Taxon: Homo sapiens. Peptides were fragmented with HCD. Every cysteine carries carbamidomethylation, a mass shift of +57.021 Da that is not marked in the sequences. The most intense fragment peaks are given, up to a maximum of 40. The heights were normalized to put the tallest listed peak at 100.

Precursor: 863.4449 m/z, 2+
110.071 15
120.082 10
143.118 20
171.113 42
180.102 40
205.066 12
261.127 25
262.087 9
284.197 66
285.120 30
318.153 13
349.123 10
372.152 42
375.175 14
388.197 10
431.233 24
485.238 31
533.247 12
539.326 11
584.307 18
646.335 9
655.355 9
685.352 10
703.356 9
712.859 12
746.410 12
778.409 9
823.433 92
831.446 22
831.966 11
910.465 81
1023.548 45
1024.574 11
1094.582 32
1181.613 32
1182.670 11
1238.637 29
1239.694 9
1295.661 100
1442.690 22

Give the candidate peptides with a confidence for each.
AVLM[Oxidation]GGSALSPAAVISHE - firm, 99%

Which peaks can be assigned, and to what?
110.07	imm(H)
143.12	a2
171.11	b2
205.07	internal M[Oxidation]G
261.13	internal LM[Oxidation]
262.09	internal M[Oxidation]GG
284.20	b3
285.12	y2
372.15	y3
431.23	b4
485.24	y4
584.31	y5
823.43	y8
831.45	parent-CH4SO 2+
910.47	y9
1023.55	y10
1094.58	y11
1181.61	y12
1238.64	y13
1295.66	y14
1442.69	y15

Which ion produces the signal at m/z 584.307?
Identity of m/z 584.307: y5 - the last 5 residues (VISHE), charge 1+.

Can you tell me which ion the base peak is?
That peak, m/z 1295.661, is y14: the last 14 residues (GGSALSPAAVISHE), charge 1+.

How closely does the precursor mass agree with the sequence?
The calculated m/z comes out at 863.4456, for an error of -0.9 ppm.

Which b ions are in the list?
b2, b3 and b4.